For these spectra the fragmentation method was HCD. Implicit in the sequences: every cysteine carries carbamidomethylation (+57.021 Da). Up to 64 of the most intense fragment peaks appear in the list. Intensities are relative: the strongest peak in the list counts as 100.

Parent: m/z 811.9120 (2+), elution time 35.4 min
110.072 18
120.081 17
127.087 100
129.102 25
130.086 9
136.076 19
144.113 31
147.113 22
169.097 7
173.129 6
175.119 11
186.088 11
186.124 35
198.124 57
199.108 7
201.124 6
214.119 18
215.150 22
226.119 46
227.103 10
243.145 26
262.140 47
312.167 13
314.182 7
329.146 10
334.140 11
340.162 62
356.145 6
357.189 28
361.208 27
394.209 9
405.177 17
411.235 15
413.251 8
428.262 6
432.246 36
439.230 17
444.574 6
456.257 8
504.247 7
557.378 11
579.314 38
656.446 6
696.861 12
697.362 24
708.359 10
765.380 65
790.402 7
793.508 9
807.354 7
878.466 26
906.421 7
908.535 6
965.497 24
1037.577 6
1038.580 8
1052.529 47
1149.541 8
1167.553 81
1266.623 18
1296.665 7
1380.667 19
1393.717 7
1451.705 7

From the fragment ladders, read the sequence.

A neutral mass of 1621.809 Da follows from the precursor at m/z 811.9120 with charge 2+.

y series (read from the C-terminus; start 19.018, water plus a proton):
y1 147.113: +128.095 = K
y2 262.140: +115.027 = D
y3 361.208: +99.068 = V
y4 432.246: +71.038 = A
y5 579.314: +147.068 = F
y6 708.359: +129.045 = E
y7 765.380: +57.021 = G
y8 878.466: +113.086 = L/I
y9 965.497: +87.031 = S
y10 1052.529: +87.032 = S
y11 1167.553: +115.024 = D
y12 1266.623: +99.070 = V
y13 1380.667: +114.044 = N
y14 1451.705: +71.038 = A
Gap between the last y ion and the whole peptide (MH+): 171.11 = K with the terminal +43.01

Series: b; read from: N-terminus; start: a proton (1.007):
b2 243.145: +242.138 = a mass that would fit E + L/I, or K + N
b3 357.189: +114.044 = N
b4 456.257: +99.068 = V

Result: (carb)-KANVDSSIGEFAVDK, 1621.795 Da (calculated). Telling L from I takes more than these masses.

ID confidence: 95%
Competing matches: K(carb)ANVDSSIGEFAVDK (confidence 5%)
Peak labels under the best match:
ion	m/z
imm(F)	120.081
y_1-H2O	129.102
y_1-NH3	130.086
a_1	144.113
y_1	147.113
internal SI-CO	173.129
internal AN	186.088
internal NV-CO	186.124
internal SI	201.124
internal NV	214.119
a_2	215.150
b_2-NH3	226.119
b_2	243.145
y_2	262.140
internal NVD	329.146
internal GEF	334.140
b_3-NH3	340.162
b_3	357.189
y_3	361.208
internal GEFA	405.177
a_4	428.262
y_4	432.246
b_4-NH3	439.230
b_4	456.257
y_5	579.314
y_6	708.359
y_7	765.380
y_8	878.466
y_9	965.497
y_10	1052.529
y_11-H2O	1149.541
y_11	1167.553
y_12	1266.623
y_13	1380.667
y_14	1451.705